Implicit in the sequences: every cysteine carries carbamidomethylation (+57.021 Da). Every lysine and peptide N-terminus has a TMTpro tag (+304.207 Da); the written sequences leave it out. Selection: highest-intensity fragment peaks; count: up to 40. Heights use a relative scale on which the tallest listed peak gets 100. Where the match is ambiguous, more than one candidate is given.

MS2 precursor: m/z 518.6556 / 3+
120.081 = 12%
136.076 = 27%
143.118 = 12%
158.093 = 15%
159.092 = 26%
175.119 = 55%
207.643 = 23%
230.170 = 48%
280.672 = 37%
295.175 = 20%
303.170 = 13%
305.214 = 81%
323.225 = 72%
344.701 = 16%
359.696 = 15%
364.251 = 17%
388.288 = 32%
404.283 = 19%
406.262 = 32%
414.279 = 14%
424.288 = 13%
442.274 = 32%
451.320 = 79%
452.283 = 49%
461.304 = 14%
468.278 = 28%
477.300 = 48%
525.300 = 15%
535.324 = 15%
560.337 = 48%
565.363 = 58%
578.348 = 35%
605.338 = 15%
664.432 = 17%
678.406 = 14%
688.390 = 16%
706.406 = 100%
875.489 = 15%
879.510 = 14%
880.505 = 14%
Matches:
1) TATQLAVNK: 99%
Molecular formula: C56[13C]14H122N14[15N]4O20; Calculated mass: 1552.9434 Da; Mass error: +1.0 ppm; Explained intensity: 43%; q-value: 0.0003
Fragment annotation: 451.320 [y1], 565.363 [y2], 664.432 [y3], 406.262 [b1], 477.300 [b2], 578.348 [b3], 706.406 [b4], 560.337 [b3-H2O], 688.390 [b4-H2O], 678.406 [a4], 305.214 [intact tag]

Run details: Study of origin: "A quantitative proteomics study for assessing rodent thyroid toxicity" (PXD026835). Sample species: Rattus norvegicus. Conditions of this sample: strain: Wistar (RjHan:WI), male; material: liver; fraction: 1. Digest: trypsin. The fragmentation method was HCD, and the measurements were made on Q Exactive HF.